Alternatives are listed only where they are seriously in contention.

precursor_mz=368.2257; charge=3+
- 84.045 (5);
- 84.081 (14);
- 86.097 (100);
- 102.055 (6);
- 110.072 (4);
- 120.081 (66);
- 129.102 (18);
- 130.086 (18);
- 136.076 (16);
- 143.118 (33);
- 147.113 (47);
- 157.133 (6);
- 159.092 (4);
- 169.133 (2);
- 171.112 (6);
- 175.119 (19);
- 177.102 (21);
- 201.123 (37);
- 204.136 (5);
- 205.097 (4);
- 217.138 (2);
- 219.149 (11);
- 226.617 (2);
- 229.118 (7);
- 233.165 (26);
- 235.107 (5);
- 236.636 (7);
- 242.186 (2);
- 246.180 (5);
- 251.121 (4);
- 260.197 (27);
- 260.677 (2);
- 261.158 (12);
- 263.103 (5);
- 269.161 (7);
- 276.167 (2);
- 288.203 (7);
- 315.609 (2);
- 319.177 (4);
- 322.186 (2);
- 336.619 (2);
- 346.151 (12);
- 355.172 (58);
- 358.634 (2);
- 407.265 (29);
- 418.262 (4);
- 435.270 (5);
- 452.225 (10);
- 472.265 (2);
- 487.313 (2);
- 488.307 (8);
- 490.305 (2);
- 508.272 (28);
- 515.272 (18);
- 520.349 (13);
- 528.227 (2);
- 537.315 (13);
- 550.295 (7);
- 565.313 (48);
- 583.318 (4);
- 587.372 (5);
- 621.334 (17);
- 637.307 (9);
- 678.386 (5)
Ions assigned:
ion	m/z
Imm-E-H2O	84.045
Imm-K-NH3	84.081
Imm-L/I	86.097
a1	102.055
Imm-F	120.081
y1-H2O	129.102
y1-NH3	130.086
y1	147.113
y3^2	204.136
b4-H2O^2	226.617
int(LF-CO)	233.165
y2-H2O	242.186
y2	260.197
y4^2	260.677
int(LF)	261.158
b3-H2O	355.172
y3	407.265
b4-H2O	452.225
y8^2	487.313
y4	520.349
b5-H2O	565.313
b5	583.318
b6-H2O	678.386
Proposed peptide: ESRPLLFIK [0.99]
PTMs: none; Chemical formula: C52H87N13O13; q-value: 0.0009; Organism: Psylliodes chrysocephalus; Precursor neutral mass: 1101.655 Da

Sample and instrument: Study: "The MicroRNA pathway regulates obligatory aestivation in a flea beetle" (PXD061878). Sample species: Psylliodes chrysocephalus. Conditions of this sample: material: whole body, adult females (pool of 4). The digesting enzyme was trypsin. The peptide ions were fragmented by HCD; the mass spectrometer was Q Exactive.